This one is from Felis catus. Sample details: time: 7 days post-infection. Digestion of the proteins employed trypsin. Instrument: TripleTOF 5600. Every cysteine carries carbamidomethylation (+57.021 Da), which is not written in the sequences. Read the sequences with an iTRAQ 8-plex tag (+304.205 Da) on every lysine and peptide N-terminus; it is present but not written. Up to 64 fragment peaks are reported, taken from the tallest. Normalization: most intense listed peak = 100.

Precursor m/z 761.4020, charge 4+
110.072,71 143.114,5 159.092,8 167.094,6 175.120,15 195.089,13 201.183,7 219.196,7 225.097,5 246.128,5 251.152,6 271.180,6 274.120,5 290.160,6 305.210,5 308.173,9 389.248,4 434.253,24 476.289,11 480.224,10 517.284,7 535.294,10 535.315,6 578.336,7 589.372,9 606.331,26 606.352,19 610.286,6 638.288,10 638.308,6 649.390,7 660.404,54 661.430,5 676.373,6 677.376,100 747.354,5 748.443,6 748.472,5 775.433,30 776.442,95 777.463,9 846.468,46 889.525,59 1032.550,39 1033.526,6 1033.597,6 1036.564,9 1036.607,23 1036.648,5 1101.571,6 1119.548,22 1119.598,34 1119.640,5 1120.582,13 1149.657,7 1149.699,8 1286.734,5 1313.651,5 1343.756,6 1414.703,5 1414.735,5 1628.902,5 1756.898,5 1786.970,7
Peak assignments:
- 175.120: y(1) +R
- 389.248: y(3) +TI
- 476.289: y(4) +S
- 589.372: y(5) +L
- 660.404: y(6) +A
- 775.433: y(7) +D
- 846.468: y(8) +A
- 1032.550: y(9) +W
- 1119.598: y(10) +S
- 1313.651: y(12) +GH
- 1414.703: y(13) +T
- 434.253: b(1) +E
- 535.294: b(2) +T
- 606.331: b(3) +A
- 677.376: b(4) +A
- 776.442: b(5) +V
- 889.525: b(6) +I
- 1036.607: b(7) +F
- 1149.699: b(8) +L
- 1286.734: b(9) +H
- 1343.756: b(10) +G
- 1628.902: b(13) +LGD
- 1786.970: b(15) +TG
- 271.180: y(2)-NH3
- 1101.571: y(10)-H2O
- 517.284: b(2)-H2O
- 748.443: b(12)-H2O^2
- 578.336: a(3)
- 167.094: internal-HG-CO
- 195.089: internal-HG
- 225.097: internal-HS
- 251.152: internal-LH
- 274.120: internal-SW
- 308.173: internal-LHG
- 110.072: imm. H
- 159.092: imm. W
- 305.210: cleaved tag
Putative peptide: ETAAVIFLHGLGDTGHSWADALSTIR (very strong, 99%)
Modified residues: only the fixed ones
Share of listed intensity explained: 79%
Backbone bonds with an ion: 22 of 25
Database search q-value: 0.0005
Protein's organism: Felis catus
Measured neutral mass: 3041.579 Da
Order not fixed by the main ion series: L11-D13, T24-I25